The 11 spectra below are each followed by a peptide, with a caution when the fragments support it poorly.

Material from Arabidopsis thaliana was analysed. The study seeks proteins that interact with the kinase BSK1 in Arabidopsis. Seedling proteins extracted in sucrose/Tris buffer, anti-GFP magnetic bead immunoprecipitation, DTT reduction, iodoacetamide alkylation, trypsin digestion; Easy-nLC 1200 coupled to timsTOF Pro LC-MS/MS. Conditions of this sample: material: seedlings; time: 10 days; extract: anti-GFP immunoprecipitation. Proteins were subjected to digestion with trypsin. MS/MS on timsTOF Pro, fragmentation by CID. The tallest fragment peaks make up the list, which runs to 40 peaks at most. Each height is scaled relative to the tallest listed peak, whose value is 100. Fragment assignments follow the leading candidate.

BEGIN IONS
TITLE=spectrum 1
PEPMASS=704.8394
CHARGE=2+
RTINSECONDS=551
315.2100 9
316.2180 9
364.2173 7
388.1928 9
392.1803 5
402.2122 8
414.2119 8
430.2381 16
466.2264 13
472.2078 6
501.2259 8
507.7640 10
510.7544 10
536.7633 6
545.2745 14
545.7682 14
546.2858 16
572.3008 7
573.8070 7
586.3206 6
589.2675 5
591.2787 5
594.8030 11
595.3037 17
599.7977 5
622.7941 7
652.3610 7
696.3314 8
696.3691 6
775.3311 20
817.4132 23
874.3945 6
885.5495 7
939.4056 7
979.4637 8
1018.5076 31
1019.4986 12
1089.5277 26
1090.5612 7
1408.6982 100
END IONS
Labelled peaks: 315.21 (y(3)), 430.24 (y(4)), 466.23 (y(8)^2), 501.23 (y(9)-NH3^2), 536.76 (y(10)-NH3^2), 545.27 (y(10)^2), 594.80 (y(11)^2), 622.79 (b(12)-H2O^2), 696.33 (prec-NH3^2), 817.41 (y(7)), 979.46 (b(9)), 1018.51 (y(9)), 1089.53 (y(10))
What it could be:
- GYVASNSK[+57.0215]DDPAK (30%)
- GYVASNSKD[+57.0215]DPAK (10%)

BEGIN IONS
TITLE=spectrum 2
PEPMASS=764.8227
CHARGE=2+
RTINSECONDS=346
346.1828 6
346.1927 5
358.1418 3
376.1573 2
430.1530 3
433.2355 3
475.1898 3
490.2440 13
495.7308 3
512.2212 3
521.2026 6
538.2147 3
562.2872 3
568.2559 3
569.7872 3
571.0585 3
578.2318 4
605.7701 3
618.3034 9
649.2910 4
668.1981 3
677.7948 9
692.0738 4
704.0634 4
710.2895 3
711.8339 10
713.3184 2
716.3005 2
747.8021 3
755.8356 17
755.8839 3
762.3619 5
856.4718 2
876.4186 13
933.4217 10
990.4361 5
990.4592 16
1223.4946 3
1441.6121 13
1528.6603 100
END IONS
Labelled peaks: 346.18 (y(3)), 358.14 (b(5)-H2O), 376.16 (b(5)), 490.24 (y(5)), 495.73 (y(13)^2), 521.20 (b(6)-H2O), 568.26 (y(14)-H2O^2), 578.23 (b(7)-H2O), 605.77 (y(15)^2), 618.30 (y(7)), 649.29 (y(16)^2), 677.79 (y(17)^2), 710.29 (b(9)), 755.84 (prec-H2O^2), 762.36 (y(9)), 876.42 (y(11)), 933.42 (y(12)), 990.44 (y(13)), 1441.61 (y(18)), 1528.66 (prec)
What it could be:
- SSGSGYGGGGGSGAGSGNR (99%)

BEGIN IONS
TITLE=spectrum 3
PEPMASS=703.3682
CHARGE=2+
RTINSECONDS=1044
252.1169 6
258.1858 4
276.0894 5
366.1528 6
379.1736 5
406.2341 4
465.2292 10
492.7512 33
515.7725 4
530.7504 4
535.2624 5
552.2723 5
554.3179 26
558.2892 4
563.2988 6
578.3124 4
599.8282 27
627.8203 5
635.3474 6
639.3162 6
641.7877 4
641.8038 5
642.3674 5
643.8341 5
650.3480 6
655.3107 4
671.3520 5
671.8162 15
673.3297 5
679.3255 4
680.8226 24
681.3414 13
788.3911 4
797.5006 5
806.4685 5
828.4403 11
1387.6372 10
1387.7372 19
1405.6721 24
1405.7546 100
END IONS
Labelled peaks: nothing assigned
What it could be: no reliable match

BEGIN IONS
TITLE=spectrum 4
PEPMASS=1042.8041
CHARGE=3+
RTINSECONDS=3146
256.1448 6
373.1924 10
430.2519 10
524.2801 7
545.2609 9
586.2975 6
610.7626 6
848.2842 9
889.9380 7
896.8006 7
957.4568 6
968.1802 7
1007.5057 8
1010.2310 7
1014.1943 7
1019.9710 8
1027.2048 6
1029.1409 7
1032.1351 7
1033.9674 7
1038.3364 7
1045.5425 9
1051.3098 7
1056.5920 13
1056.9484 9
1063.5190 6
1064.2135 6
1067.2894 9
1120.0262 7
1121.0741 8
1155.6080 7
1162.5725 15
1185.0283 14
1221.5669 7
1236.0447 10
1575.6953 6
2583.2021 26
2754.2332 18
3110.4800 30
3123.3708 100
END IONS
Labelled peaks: 373.19 (y(3)), 889.94 (y(17)^2), 1162.57 (y(22)-H2O^2), 1185.03 (b(22)^2), 2754.23 (b(26))
What it could be:
- HMNADTDYSIAEAAFNKGETAMTINGPWA (30%)

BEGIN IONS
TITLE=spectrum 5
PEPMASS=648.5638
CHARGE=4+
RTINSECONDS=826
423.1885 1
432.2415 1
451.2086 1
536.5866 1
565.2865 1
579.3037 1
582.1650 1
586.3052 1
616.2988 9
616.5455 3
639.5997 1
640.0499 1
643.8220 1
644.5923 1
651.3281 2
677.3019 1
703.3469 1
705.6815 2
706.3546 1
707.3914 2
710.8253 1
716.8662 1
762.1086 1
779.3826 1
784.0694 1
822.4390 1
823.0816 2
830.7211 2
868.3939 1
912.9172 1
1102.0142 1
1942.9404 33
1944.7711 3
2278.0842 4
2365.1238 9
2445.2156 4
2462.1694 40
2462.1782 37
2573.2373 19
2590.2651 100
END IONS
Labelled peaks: 432.24 (y(7)^2), 579.30 (y(5)), 616.30 (y(21)^4), 616.55 (y(21)^4 13C), 643.82 (prec-H2O^4), 705.68 (y(18)^3), 706.35 (y(12)-NH3^2), 707.39 (y(6)), 710.83 (b(12)^2), 2278.08 (y(19)), 2365.12 (y(20)), 2462.17 (y(21)), 2590.27 (prec)
What it could be:
- KPSYGRSEEQEEGSYRKPSYGR selected as M+1 (90%)

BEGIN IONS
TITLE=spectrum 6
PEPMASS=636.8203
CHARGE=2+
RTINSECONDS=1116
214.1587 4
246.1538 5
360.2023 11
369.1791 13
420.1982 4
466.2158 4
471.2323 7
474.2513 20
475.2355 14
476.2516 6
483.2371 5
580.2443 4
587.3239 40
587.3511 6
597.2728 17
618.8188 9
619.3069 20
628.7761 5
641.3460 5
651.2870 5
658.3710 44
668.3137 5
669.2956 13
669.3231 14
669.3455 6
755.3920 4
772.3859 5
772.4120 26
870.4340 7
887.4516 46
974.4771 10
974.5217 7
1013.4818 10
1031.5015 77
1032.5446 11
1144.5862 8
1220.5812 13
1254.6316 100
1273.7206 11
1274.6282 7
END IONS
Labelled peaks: 214.16 (a(2)), 246.15 (y(2)), 360.20 (y(3)), 369.18 (b(4)-NH3), 474.25 (y(4)), 587.32 (y(5)), 597.27 (b(6)-H2O), 641.35 (y(6)-NH3), 658.37 (y(6)), 668.31 (b(7)-H2O), 669.30 (b(7)-NH3), 755.39 (y(7)-NH3), 772.41 (y(7)), 887.45 (y(8)), 974.48 (y(9)), 1013.48 (y(10)-H2O), 1031.50 (y(10)), 1144.59 (y(11))
What it could be:
- QLGSN[+0.9840]NALNNAR (98%)

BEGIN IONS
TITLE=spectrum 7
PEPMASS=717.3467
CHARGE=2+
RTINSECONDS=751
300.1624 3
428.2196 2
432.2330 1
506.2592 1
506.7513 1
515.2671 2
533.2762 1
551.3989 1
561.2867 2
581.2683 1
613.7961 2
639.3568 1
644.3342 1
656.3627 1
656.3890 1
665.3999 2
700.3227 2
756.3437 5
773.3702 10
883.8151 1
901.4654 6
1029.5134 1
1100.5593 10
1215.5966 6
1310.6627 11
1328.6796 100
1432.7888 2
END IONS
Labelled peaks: 428.22 (b(4)), 432.23 (y(3)), 561.29 (y(4))
What it could be:
- IDAQKM[+57.0215]EEWAR (15%)
- IDAQK[+57.0215]MEEWAR (10%)
- [+57.0215]-IDAQKMEEWAR (5%)

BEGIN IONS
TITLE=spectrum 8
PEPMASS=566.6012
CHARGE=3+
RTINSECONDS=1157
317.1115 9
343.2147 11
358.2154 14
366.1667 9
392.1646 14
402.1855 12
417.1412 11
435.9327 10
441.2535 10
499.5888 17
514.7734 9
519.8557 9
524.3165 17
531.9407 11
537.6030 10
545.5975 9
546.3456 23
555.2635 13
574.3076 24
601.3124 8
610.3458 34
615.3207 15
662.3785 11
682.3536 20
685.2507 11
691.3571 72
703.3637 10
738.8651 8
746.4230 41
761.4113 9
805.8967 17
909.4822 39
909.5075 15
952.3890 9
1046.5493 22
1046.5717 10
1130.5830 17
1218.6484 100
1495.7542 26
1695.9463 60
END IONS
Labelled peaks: 317.11 (b(3)), 343.21 (y(3)-NH3), 402.19 (internal THY), 514.77 (y(9)-H2O^2), 546.35 (y(5)), 574.31 (y(10)^2), 601.31 (y(11)-NH3^2), 682.35 (y(12)-H2O^2), 691.36 (y(12)^2), 746.42 (y(7)), 805.90 (y(14)^2), 909.48 (y(8)), 952.39 (b(8)), 1046.55 (y(9)), 1130.58 (y(10)-NH3), 1218.65 (y(11)), 1495.75 (y(13))
What it could be:
- SN[+0.9840]NYATHYAESVKGR (60%)
- SNN[+0.9840]YATHYAESVKGR (35%)

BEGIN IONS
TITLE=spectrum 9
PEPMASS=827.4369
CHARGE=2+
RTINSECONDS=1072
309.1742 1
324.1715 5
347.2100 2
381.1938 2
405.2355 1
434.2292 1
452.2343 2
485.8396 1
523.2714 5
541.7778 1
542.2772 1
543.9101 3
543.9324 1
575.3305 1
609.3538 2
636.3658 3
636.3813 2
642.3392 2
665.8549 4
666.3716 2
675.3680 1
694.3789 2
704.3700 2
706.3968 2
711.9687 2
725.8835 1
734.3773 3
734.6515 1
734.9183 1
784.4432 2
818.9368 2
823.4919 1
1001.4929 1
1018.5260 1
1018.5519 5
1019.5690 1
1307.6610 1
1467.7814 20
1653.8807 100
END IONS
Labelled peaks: 324.17 (b(3)), 347.21 (y(3)), 381.19 (b(4)), 434.23 (b(5)-H2O), 452.23 (b(5)), 523.27 (b(6)), 575.33 (y(5)), 636.37 (b(7)), 665.85 (y(13)^2), 675.37 (b(8)-H2O), 704.37 (y(6)), 725.88 (y(14)-NH3^2), 818.94 (prec-NH3^2), 1001.49 (y(9)-NH3), 1018.53 (y(9)), 1307.66 (b(13)), 1467.78 (y(14)), 1653.88 (prec)
What it could be:
- SVHGAALGEKEVEATR (90%)

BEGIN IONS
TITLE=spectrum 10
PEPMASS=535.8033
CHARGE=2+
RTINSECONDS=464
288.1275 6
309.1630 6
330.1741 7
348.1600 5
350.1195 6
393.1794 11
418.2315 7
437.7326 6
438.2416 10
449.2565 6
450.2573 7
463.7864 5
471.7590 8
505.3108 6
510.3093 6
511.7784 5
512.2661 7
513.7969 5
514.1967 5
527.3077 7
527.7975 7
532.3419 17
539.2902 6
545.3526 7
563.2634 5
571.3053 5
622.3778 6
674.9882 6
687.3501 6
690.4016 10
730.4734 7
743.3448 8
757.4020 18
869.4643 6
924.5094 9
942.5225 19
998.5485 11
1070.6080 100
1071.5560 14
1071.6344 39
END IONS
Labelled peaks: 418.23 (b(7)-H2O^2), 438.24 (y(4)), 471.76 (y(8)^2), 527.31 (prec-NH3^2), 532.34 (b(4)), 539.29 (y(5)), 690.40 (b(6)), 757.40 (y(7)), 924.51 (b(8)), 942.52 (y(8))
What it could be:
- KK[+57.0215]AFTGYAK (75%)

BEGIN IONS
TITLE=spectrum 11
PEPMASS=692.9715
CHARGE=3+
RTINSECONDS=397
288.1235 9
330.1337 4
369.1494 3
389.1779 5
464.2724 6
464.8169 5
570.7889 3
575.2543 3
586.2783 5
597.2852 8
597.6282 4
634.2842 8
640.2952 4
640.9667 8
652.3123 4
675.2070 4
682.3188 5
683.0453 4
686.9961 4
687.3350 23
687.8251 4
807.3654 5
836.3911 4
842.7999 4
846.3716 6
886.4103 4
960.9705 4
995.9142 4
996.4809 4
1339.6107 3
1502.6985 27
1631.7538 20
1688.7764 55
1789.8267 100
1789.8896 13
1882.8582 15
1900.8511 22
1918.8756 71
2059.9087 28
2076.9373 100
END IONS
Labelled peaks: 288.12 (b(3)), 389.18 (b(4)), 464.27 (y(7)^2), 570.79 (y(9)-NH3^2), 640.30 (y(16)^3), 687.34 (y(11)^2), 886.41 (y(15)-H2O^2), 1502.70 (y(12)), 1631.75 (y(13)), 1688.78 (y(14)), 1789.83 (y(15)), 1900.85 (y(16)-H2O), 1918.88 (y(16)), 2076.94 (prec)
What it could be:
- SAETGEEESDDQNKPERR (90%)